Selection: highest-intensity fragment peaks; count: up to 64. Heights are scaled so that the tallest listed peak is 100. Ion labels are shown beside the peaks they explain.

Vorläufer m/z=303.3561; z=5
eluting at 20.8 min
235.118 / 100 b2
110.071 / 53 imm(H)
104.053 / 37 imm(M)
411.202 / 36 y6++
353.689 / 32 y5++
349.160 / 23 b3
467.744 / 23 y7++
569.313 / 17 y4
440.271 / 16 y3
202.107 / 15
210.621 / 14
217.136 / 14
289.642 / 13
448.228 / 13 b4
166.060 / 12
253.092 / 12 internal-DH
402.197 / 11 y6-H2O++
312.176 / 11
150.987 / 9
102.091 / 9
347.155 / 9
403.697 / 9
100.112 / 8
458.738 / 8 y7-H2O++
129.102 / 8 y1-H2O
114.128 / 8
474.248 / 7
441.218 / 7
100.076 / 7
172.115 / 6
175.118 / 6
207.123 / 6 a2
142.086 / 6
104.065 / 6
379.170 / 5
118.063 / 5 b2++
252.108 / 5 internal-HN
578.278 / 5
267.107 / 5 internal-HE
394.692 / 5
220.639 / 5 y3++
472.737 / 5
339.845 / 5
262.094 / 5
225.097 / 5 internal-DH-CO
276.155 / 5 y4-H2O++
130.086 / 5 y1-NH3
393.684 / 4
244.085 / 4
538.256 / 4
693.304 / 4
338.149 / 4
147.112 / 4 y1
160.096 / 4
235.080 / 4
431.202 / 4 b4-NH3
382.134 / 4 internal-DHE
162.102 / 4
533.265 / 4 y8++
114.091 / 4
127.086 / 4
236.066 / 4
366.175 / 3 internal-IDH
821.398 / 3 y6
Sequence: PHNVMIDHEHRK (99%)
Modified residues: none; Error: +1.7 ppm; Matched intensity: 64%

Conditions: The sample comes from Homo sapiens. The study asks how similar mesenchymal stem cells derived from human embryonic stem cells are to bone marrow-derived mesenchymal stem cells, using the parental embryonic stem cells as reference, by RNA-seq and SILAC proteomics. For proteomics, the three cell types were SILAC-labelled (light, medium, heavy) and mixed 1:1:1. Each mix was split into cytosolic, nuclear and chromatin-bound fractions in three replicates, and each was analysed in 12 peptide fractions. Sample conditions: material: cultured cells; method: SILAC triplex (light, medium, heavy), Q Exactive HCD DDA; mixed cell types: embryonic stem cells, embryonic stem cell-derived MSC, bone marrow-derived MSC; extract: cytosolic protein fraction; fraction: 10. Digestion: trypsin. Tandem mass spectra were obtained by HCD.